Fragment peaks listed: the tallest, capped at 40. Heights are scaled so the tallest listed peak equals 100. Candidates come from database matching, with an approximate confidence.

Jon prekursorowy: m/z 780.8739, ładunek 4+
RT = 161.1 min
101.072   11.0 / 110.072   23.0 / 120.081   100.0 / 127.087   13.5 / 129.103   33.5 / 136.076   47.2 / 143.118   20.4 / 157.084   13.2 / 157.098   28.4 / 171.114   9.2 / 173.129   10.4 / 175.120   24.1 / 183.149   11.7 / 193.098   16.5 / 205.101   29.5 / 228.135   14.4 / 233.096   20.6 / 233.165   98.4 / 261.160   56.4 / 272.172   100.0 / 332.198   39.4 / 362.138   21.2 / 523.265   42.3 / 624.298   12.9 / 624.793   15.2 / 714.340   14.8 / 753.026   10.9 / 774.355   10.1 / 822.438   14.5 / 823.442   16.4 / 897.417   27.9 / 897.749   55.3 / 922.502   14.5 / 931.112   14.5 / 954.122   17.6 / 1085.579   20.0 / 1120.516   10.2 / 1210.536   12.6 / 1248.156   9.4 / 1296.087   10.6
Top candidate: FIAVGYVDDTQFVRFDSDAASQRMEPR
Chance of being right: 0.90
Formula: C137H206N38O44S
Share of listed intensity explained: 70%
Bond coverage: 8 of 26
Protein's organism: Homo sapiens
Fragment assignments: 101.072 -> imm Q; 120.081 -> imm F; 129.103 -> VG-CO internal; 136.076 -> imm Y; 143.118 -> AV-CO internal; 157.098 -> VG internal; 171.114 -> AV internal; 175.120 -> y_1; 228.135 -> AVG internal; 233.165 -> a_2; 261.160 -> b_2; 272.172 -> y_2; 332.198 -> b_3; 523.265 -> y_9++; 624.298 -> y_11++; 714.340 -> y_18+++; 897.417 -> y_23+++; 897.749 -> y_23+++ isotope; 954.122 -> y_25+++

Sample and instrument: The biological material was derived from Homo sapiens. Recorded for this sample: material: peripheral blood mononuclear cells; treatment: untreated control; extract: cytoplasmic proteins; method: LC-MS/MS, Q Exactive. Digestion was done with trypsin. Fragmentation = HCD.